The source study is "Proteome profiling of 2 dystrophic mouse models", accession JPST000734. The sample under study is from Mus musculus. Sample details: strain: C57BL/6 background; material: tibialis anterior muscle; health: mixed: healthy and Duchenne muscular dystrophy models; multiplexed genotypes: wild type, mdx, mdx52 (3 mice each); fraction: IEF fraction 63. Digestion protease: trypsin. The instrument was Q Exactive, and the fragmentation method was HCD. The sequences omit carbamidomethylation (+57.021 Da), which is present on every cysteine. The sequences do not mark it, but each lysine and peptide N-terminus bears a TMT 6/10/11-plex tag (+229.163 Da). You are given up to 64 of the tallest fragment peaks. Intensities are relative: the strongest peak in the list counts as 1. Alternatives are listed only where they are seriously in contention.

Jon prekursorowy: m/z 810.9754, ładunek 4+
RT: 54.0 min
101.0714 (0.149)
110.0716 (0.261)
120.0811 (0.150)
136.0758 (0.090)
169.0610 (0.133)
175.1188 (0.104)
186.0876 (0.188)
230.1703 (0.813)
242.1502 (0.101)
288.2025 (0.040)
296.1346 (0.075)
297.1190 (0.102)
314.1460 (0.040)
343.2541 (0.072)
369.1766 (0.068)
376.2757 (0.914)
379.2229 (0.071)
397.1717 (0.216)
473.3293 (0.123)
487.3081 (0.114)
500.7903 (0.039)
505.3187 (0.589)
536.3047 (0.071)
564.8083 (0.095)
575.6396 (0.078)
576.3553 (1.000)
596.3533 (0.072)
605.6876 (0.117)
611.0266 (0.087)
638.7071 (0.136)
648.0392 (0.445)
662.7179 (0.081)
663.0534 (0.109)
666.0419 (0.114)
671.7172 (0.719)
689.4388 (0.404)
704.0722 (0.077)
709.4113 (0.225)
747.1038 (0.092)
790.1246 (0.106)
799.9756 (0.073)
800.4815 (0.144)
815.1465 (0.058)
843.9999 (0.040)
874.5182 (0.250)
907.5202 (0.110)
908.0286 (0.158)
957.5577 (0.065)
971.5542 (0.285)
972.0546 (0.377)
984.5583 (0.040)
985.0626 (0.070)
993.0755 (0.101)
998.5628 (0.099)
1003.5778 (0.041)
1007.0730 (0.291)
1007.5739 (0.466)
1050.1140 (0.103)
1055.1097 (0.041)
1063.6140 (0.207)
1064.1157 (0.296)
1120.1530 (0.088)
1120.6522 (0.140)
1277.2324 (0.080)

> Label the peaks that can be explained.
101.0714	Imm-Q
186.0876	internal QG
230.1703	tag ion
242.1502	internal LQ
314.1460	internal QGQ
343.2541	b1
376.2757	y1
379.2229	b4++
487.3081	y2-H2O
505.3187	y2
564.8083	b7++
576.3553	y3
648.0392	b12+++
671.7172	b13+++
689.4388	y4
709.4113	b14+++
747.1038	b15+++
799.9756	b9++
874.5182	y6
907.5202	b11++
908.0286	b11++ iso1
971.5542	b12++
972.0546	b12++ iso1
984.5583	y7-H2O
998.5628	b13-NH3++
1007.0730	b13++
1007.5739	b13++ iso1
1055.1097	b14-NH3++
1063.6140	b14++
1064.1157	b14++ iso1
1120.1530	b15++
1120.6522	b15++ iso1

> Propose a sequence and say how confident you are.
LREEIEELKSQQALLQGQLAEK [very high]

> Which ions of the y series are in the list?
y1, y2, y3, y4 and y6.